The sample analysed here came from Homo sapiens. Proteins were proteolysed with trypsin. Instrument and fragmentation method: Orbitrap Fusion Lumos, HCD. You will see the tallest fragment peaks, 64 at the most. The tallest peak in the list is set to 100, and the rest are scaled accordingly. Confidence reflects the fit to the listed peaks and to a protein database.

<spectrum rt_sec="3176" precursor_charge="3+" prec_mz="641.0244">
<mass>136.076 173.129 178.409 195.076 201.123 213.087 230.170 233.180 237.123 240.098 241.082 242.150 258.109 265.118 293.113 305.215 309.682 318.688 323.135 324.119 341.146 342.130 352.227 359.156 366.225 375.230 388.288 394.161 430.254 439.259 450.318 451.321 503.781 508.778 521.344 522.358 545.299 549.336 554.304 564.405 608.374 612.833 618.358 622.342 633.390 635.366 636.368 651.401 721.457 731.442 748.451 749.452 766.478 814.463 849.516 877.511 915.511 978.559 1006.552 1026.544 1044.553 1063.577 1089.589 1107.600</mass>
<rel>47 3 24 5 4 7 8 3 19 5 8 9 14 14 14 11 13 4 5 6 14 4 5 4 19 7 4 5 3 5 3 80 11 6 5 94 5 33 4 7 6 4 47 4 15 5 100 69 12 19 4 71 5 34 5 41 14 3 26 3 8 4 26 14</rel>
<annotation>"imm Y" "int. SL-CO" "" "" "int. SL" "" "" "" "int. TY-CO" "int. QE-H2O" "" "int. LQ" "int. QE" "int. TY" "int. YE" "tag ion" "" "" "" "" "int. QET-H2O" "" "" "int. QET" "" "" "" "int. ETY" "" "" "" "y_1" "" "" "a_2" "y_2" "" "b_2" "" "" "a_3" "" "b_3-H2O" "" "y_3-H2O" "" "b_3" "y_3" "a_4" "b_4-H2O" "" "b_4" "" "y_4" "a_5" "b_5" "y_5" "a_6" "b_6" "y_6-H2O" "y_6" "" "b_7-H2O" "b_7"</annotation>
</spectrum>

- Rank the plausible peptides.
  (tmtpro)-PFSLQETYEAK(tmtpro) (very strong)

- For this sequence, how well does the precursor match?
  The expected m/z is 641.0236, making the error +1.2 ppm.

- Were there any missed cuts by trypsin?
  Count: 0.

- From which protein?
  Septin-6 (SEPTIN6, Q14141), residues 317 to 327; it is shared, with other genes numbering 2.